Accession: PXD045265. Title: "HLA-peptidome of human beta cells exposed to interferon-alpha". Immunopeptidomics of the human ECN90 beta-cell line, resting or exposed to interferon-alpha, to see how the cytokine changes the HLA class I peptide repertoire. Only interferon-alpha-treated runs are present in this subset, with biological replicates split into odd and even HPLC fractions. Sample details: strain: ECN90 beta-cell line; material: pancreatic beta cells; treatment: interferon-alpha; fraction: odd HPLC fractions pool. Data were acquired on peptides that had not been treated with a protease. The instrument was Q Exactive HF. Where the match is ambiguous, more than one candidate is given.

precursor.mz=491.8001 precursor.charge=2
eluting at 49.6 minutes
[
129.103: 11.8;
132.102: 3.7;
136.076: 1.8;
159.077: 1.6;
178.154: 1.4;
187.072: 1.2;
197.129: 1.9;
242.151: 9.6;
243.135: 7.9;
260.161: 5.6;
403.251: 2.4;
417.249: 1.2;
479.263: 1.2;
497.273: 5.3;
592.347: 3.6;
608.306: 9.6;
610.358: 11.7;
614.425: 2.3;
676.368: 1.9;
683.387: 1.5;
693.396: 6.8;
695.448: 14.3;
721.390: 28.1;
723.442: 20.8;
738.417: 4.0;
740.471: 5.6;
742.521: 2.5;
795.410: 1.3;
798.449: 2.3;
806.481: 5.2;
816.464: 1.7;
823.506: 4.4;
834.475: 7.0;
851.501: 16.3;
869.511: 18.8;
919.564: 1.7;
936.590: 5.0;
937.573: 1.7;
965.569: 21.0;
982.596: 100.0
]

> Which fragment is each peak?
y1: 132.102
y2: 260.161
y5: 614.425
y6: 742.521
b4: 497.273
b5: 610.358
b6: 723.442
b7: 851.501
y2-18: 242.151
y2-17: 243.135
b4-18: 479.263
b5-18: 592.347
b7-17: 834.475
b7-18(2+): 417.249
a6: 695.448
a7: 823.506
precursor: 982.596

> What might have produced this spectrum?
(pyro)-QEKKIIQI
Estimated confidence: 0.99
Lower-ranked matches: none found